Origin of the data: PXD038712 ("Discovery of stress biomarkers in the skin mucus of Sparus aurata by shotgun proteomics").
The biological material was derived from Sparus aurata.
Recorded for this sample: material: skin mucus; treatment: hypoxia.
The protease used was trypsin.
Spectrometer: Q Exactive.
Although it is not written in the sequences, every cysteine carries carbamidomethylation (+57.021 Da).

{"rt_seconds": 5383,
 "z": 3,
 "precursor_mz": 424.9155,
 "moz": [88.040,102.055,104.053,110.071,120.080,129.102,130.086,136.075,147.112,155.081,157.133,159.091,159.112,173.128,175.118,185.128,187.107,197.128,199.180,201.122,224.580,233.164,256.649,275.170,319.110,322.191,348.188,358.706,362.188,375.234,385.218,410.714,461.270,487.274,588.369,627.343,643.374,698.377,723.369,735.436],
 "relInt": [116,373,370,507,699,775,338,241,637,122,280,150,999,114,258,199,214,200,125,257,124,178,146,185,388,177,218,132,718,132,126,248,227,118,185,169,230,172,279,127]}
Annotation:
  147.112 y1 +K
  358.706 y6 2+
  487.274 y9 2+ +ASV
  187.107 b2 +SV
  129.102 y1-H2O
  130.086 y1-NH3
  201.122 y2-NH3
  159.112 a2
  110.071 Imm-H
  120.080 Imm-F
Peptide call: SVLASVHLFTAK
Conf.: very likely, 85%
Alternative assignments: nothing close
Formula: C59H97N15O16
Matched intensity: 42%
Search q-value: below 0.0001
Protein: Vacuolar protein sorting-associated protein 51 homolog (VPS51, A0A671U452)
Neutral mass: 1271.725 Da
Likely also present: LRDLEALLNSK, 3+, precursor 424.58. Ions: y3 348.188, b3 385.218, y4 461.270, b5 627.343